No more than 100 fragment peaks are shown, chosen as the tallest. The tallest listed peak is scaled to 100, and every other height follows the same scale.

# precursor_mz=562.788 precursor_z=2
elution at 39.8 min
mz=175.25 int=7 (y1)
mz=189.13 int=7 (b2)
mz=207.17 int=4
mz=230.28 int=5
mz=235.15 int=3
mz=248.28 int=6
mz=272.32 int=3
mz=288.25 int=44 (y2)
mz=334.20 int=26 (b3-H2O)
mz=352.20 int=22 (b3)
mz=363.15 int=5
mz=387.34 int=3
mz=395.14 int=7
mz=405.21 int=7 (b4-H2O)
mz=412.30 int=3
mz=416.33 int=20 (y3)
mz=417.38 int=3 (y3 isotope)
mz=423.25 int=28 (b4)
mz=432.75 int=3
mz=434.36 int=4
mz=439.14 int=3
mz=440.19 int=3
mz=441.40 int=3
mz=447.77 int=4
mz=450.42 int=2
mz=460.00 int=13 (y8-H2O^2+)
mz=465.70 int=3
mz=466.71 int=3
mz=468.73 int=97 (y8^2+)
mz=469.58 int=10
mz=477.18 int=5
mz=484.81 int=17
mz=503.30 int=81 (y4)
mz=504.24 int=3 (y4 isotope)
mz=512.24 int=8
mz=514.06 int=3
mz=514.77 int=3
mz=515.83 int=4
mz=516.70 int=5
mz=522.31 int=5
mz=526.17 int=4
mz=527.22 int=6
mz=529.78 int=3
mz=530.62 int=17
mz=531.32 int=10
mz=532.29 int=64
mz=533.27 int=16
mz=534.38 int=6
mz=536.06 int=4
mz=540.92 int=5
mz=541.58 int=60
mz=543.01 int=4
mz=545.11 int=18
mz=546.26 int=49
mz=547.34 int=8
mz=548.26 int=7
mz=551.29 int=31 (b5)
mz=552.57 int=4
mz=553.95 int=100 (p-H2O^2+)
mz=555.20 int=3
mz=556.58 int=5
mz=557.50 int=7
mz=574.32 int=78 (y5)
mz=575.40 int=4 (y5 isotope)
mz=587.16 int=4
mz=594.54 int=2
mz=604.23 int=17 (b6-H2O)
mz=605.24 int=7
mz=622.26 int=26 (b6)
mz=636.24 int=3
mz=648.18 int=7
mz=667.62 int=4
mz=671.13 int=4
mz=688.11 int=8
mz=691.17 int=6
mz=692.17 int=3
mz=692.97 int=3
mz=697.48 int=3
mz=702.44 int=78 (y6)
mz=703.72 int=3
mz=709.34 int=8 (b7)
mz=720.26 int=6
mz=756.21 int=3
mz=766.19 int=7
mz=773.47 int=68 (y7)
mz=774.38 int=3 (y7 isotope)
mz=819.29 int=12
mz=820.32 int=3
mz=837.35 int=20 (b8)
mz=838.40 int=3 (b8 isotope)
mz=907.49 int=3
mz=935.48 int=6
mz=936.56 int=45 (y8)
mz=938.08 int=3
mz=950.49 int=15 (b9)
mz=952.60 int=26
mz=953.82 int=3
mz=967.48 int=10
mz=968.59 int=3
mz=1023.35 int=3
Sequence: TSYAQASQLR
Confidence: 0.99
Lower-ranked matches: nothing close
Modified residues: none | Formula: C47H77N15O17 | Share of listed intensity explained: 60% | Backbone bonds with an ion: 8 of 9 | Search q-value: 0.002 | Precursor neutral mass: 1123.561 Da | Order taken from the database: T1-S2

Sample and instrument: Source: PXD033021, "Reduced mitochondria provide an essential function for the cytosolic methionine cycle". The biological source of the sample is Paratrimastix pyriformis. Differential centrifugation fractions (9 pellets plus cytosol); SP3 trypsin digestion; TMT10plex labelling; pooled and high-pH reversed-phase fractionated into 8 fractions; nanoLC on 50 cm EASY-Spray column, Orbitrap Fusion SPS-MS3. The sample: material: cells; tmt channels: differential centrifugation subcellular fractions (LOPIT). Protease: trypsin. Mass spectrometer Orbitrap Fusion, fragmentation CID. Low-resolution MS/MS; allow 0.5 m/z on fragment masses.